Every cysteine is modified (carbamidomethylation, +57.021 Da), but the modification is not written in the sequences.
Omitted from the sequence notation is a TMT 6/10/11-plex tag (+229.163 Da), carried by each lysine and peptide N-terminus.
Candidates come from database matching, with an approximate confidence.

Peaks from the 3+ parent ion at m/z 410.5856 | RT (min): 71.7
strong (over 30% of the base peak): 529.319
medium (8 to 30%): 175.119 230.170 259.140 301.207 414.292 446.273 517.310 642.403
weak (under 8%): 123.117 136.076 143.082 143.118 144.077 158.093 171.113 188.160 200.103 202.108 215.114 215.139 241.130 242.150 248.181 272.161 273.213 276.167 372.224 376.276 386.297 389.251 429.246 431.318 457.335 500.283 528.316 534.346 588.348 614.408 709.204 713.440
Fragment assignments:
- y1 +R, 175.119
- y2 +T, 276.167
- y3 +I, 389.251
- y4 +G, 446.273
- y5 +A, 517.310
- y6 +A, 588.348
- b1 +A, 301.207
- b2 +L, 414.292
- b3 +D, 529.319
- b4 +L, 642.403
- b5 +A, 713.440
- y1-17, 158.093
- y2-17, 259.140
- y3-17, 372.224
- y4-17, 429.246
- y5-17, 500.283
- a1, 273.213
- a2, 386.297
- a4, 614.408
- internal AA, 143.082
- internal GI-28, 143.118
- internal GI, 171.113
- internal AAG, 200.103
- internal IT, 215.139
- internal AGI, 242.150
- internal GIT, 272.161
- whole tag, 230.170
Potential peptides:
1. ALDLAAGITR	99%
Error: +0.6 ppm
Explained intensity: 88%
Cleavages seen: 9 of 9
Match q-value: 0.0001
Protein's organism: Mus musculus
Observed mass: 1228.735 Da
Residues whose order the peaks leave open: none

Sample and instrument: The sample is from Mus musculus. Sample conditions: material: liver. Digestion was done with trypsin. The experiment used Q Exactive HF as its mass spectrometer.